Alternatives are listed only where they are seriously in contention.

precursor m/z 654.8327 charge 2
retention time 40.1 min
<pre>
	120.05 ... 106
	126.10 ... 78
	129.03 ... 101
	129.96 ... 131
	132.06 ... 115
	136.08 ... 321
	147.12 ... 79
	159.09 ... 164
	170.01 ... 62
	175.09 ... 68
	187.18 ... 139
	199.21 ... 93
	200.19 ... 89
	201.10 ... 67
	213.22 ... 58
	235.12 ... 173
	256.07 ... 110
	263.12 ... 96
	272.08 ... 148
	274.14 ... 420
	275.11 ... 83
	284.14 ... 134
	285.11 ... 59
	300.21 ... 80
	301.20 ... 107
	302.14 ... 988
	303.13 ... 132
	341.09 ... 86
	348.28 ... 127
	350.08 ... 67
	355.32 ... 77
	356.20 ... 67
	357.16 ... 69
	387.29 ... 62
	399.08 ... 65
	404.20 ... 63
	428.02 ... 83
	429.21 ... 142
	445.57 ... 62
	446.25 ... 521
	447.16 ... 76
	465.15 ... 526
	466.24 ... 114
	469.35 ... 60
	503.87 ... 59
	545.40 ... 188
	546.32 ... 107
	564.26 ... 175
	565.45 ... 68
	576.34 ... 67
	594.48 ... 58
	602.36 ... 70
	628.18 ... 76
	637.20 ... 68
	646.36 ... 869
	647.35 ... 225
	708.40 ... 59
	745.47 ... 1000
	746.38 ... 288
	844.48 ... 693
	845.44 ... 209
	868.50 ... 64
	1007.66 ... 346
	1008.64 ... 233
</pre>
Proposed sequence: DWYVVTVPSSR [0.99]
Chemical formula: C60H89N15O18
Precursor error: -0.1 ppm
Share of listed intensity explained: 63%
Organism: Ruminiclostridium cellulolyticum
Measured neutral mass: 1307.651 Da
Specificity: one end was not made by the enzyme
Fragment matches:
<pre>
	120.05 ... 106 <unassigned>
	126.10 ... 78 <unassigned>
	129.03 ... 101 <unassigned>
	129.96 ... 131 <unassigned>
	132.06 ... 115 <unassigned>
	136.08 ... 321 <imm Y>
	147.12 ... 79 <unassigned>
	159.09 ... 164 <imm W>
	170.01 ... 62 <unassigned>
	175.09 ... 68 <y1>
	187.18 ... 139 <unassigned>
	199.21 ... 93 <unassigned>
	200.19 ... 89 <unassigned>
	201.10 ... 67 <unassigned>
	213.22 ... 58 <unassigned>
	235.12 ... 173 <unassigned>
	256.07 ... 110 <unassigned>
	263.12 ... 96 <unassigned>
	272.08 ... 148 <unassigned>
	274.14 ... 420 <a2>
	275.11 ... 83 <unassigned>
	284.14 ... 134 <b2-H2O>
	285.11 ... 59 <unassigned>
	300.21 ... 80 <unassigned>
	301.20 ... 107 <unassigned>
	302.14 ... 988 <b2>
	303.13 ... 132 <unassigned>
	341.09 ... 86 <unassigned>
	348.28 ... 127 <unassigned>
	350.08 ... 67 <unassigned>
	355.32 ... 77 <unassigned>
	356.20 ... 67 <unassigned>
	357.16 ... 69 <unassigned>
	387.29 ... 62 <unassigned>
	399.08 ... 65 <unassigned>
	404.20 ... 63 <unassigned>
	428.02 ... 83 <unassigned>
	429.21 ... 142 <y4-NH3>
	445.57 ... 62 <unassigned>
	446.25 ... 521 <y4>
	447.16 ... 76 <unassigned>
	465.15 ... 526 <b3>
	466.24 ... 114 <b3 isotope>
	469.35 ... 60 <unassigned>
	503.87 ... 59 <unassigned>
	545.40 ... 188 <y5>
	546.32 ... 107 <unassigned>
	564.26 ... 175 <b4>
	565.45 ... 68 <b4 isotope>
	576.34 ... 67 <unassigned>
	594.48 ... 58 <unassigned>
	602.36 ... 70 <unassigned>
	628.18 ... 76 <unassigned>
	637.20 ... 68 <unassigned>
	646.36 ... 869 <y6>
	647.35 ... 225 <y6 isotope>
	708.40 ... 59 <unassigned>
	745.47 ... 1000 <y7>
	746.38 ... 288 <unassigned>
	844.48 ... 693 <y8>
	845.44 ... 209 <unassigned>
	868.50 ... 64 <unassigned>
	1007.66 ... 346 <y9>
	1008.64 ... 233 <y9 isotope>
</pre>

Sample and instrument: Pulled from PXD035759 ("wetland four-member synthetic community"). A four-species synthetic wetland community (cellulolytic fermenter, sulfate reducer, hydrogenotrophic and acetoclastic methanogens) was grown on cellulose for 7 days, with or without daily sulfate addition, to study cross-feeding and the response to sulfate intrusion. Recorded for this sample: organism: Ruminiclostridium cellulolyticum + Desulfovibrio vulgaris + Methanospirillum hungatei + Methanosaeta concilii; strain: H10 + Hildenborough + JF-1 + GP6; material: cells (quad-culture cell pellet); medium: modified VM medium with 10 g/L cellulose. Digestion of the proteins employed trypsin. Peptides were fragmented with HCD and the spectra were recorded on LTQ Orbitrap Elite. Fragment masses are of low resolution, good to about 0.5 m/z.